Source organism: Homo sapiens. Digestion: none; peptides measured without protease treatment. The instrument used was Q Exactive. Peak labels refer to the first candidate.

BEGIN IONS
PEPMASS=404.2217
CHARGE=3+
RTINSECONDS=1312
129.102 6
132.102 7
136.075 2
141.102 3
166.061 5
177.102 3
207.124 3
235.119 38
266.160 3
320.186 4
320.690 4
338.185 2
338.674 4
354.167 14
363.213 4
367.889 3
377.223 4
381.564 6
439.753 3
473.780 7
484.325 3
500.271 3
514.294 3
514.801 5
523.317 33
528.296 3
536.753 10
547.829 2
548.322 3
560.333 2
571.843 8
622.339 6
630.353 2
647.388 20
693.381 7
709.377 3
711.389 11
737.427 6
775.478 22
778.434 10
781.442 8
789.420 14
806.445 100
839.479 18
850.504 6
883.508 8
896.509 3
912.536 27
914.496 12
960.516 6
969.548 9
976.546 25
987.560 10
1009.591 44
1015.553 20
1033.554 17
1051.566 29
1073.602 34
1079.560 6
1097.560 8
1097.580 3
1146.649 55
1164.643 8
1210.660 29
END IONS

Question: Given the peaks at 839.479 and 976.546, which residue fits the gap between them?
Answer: The two peaks differ by 137.067; this matches histidine (H), residue mass 137.059.

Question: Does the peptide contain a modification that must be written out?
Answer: Yes. Modification list: oxidation on M7.

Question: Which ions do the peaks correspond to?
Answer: y8-CH4SO = 1009.59, b2 = 235.12, y8 = 1073.60, a8 = 1051.57, y7-CH4SO = 912.54, y7 = 976.55, y6-CH4SO = 775.48, y5-CH4SO = 647.39, b8-CH4SO = 1015.55, y6 = 839.48, b3-H2O = 354.17, y5 = 711.39, y1 = 132.10, b8 = 1079.56, internal PHK = 363.21, y4 = 548.32, b4 = 500.27, y4-CH4SO = 484.33, a2 = 207.12, imm. Y = 136.08

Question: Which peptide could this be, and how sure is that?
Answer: HPHKYRM[Oxidation]LI, probability 99%

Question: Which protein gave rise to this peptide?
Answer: rRNA 2'-O-methyltransferase fibrillarin (FBL, P22087), residues 219 to 227.